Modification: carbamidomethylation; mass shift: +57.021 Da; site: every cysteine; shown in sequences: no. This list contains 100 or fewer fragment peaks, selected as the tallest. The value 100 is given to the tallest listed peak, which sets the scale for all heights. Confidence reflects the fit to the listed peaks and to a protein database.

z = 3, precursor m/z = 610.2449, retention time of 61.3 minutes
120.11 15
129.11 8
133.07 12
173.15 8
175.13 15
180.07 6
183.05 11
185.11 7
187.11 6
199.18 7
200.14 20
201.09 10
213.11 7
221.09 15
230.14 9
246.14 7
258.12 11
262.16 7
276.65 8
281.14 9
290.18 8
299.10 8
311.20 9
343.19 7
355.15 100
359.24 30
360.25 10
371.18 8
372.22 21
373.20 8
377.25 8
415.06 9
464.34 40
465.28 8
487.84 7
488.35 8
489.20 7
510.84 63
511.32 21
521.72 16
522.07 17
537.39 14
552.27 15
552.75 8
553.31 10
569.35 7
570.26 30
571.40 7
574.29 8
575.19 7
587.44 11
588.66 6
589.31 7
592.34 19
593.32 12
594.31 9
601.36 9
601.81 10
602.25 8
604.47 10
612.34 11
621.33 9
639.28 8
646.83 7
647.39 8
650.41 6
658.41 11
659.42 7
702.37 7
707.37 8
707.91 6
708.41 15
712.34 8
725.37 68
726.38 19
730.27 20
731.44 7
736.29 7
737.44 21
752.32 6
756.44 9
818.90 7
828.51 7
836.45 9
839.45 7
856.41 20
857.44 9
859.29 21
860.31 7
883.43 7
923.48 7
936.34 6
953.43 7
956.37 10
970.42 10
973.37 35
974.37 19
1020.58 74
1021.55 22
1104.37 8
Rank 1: CPNPTCENMNFSW[Oxidation]R
Certainty: fairly high
PTMs: oxidation on W13; Formula: C75H109N23O25S3; Monoisotopic mass: 1827.7127 Da; Precursor mass error: +0.1 ppm; Intensity explained: 46%; Bonds covered: 10 of 13; Source protein: RNA-binding protein FUS (FUS, P35637); Precursor neutral mass: 1827.713 Da; Residues whose order the peaks leave open: C1-P2, P4-T5, N10-F11
Peak annotations: 355.15 b3-NH3 | 725.37 y5 | 464.34 y3 | 973.37 b8 | 570.26 b5 | 359.24 y2-H2O | 859.29 b7 | 372.22 b3 | 856.41 y6 | 730.27 b6 | 974.37 b8 13C | 726.38 y5 13C | 175.13 y1 | 552.27 b5-H2O | 120.11 F immonium | 133.07 a1 | 258.12 b2 | 360.25 y2-H2O 13C | 604.47 prec-H2O+++ | 970.42 y7 | 230.14 a2 | 857.44 y6 13C | 465.28 y3 13C | 552.75 b9++ | 707.37 y5-H2O | 377.25 y2 | 712.34 b6-H2O | 1104.37 b9 | 571.40 b5 13C | 953.43 y7-NH3 | 818.90 b13-H2O++ | 731.44 b6 13C | 860.31 b7 13C | 839.45 y6-NH3

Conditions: The sample was prepared from Homo sapiens. The sample was digested using trypsin. Measured on Orbitrap Fusion Lumos (HCD). Fragment tolerance: 0.5 m/z.